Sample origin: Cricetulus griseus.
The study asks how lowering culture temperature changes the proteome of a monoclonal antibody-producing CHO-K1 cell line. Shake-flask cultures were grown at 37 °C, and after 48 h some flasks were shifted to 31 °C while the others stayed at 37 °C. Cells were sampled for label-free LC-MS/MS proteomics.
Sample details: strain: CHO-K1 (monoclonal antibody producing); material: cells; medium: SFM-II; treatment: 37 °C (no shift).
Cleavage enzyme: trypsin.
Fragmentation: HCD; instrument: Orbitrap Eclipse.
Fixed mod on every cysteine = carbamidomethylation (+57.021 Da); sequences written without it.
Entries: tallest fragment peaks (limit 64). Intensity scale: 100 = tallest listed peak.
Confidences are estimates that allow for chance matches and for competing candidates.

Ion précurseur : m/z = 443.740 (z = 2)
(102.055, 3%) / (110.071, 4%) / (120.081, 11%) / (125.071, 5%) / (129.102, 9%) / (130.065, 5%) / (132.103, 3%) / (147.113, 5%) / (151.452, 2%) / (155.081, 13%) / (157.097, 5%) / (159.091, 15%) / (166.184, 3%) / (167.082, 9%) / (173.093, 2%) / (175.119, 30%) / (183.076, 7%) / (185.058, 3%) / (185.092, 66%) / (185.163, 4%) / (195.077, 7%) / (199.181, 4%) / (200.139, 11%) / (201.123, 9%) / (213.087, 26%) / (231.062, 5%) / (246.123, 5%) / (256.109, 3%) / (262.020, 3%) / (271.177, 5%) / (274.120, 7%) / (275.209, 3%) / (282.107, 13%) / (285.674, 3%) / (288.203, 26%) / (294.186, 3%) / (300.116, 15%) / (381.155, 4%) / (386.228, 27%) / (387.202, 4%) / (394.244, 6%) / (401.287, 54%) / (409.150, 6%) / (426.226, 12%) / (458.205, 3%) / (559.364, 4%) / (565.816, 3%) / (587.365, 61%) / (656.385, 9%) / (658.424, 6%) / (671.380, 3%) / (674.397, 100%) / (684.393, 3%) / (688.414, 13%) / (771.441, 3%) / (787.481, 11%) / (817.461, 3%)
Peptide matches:
* DPSWLIR - firm
Mods: none; Chemical formula: C41H63N11O11; Monoisotopic mass: 885.4709 Da; Backbone bonds with an ion: 6 of 6; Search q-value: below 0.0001; Order taken from the database: none
Fragment ions: 159.091 (Imm-W); 175.119 (y1+); 185.092 (a2+); 195.077 (b2-H2O+); 213.087 (b2+); 246.123 (int SW-CO); 256.109 (int SW-H2O); 271.177 (y2-NH3+); 274.120 (int SW); 282.107 (b3-H2O+); 285.674 (y4-NH3++); 288.203 (y2+); 294.186 (y4++); 300.116 (b3+); 386.228 (y6++); 387.202 (int SWL); 401.287 (y3+); 587.365 (y4+); 656.385 (y5-H2O+); 674.397 (y5+)